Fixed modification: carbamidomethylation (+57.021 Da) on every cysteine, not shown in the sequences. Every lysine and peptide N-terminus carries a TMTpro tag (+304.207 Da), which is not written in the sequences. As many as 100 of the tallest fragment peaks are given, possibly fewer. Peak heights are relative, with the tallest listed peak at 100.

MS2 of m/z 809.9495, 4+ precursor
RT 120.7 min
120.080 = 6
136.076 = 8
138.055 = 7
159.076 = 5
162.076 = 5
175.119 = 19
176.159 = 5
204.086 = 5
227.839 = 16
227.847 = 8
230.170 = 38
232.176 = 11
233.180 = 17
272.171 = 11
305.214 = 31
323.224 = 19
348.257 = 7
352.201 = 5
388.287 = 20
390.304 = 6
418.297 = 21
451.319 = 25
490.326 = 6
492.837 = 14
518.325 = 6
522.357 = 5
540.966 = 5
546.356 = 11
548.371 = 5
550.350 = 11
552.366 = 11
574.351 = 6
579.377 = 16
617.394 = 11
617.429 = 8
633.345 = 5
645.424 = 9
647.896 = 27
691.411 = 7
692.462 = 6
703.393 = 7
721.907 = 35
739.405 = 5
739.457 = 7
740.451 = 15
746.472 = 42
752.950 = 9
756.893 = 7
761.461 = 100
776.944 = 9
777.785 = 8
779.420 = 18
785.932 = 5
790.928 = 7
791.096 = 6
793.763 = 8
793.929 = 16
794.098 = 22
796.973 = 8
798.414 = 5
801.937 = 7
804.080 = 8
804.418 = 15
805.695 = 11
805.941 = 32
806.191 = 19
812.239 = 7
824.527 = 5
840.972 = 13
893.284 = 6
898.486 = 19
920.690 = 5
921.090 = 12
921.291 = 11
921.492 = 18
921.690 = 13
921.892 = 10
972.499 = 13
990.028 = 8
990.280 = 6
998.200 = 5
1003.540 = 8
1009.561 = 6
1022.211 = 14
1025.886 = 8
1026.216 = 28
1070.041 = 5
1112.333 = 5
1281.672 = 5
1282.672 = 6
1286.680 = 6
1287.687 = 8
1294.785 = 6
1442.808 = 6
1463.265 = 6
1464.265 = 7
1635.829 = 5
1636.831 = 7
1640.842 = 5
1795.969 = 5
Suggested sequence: LKESLDSGNQNGGNDDKTK
Assignment confidence: very strong
PTMs: only the fixed ones; Elemental formula: C112[13C]28H234N30[15N]8O47; Monoisotopic mass: 3235.7791 Da; Error: -3.1 ppm; Explained intensity: 24%; Organism: Homo sapiens; Order not shown by the fragments: K2-E3, S4-D6, G8-N9, G12-D15
Peak assignments:
| m/z | ion |
|---|---|
| 305.214 | whole tag |
| 390.304 | a1+ |
| 418.297 | b1+ |
| 451.319 | y1+ |
| 490.326 | b3++ |
| 492.837 | y3++ |
| 550.350 | y4++ |
| 552.366 | y2+ |
| 647.896 | b6++ |
| 691.411 | b7++ |
| 721.907 | y8++ |
| 776.944 | b9++ |
| 805.695 | precursor-NH3++++ |
| 805.941 | precursor-NH3++++ M+1 |
| 806.191 | precursor-NH3++++ M+2 |
| 840.972 | b10++ |
| 1294.785 | b6+ |
| 1442.808 | y8+ |

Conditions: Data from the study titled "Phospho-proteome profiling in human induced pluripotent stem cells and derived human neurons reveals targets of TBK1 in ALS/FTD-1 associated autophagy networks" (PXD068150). The sample under study is from Homo sapiens. Proteins were subjected to digestion with trypsin. Fragmentation technique: HCD.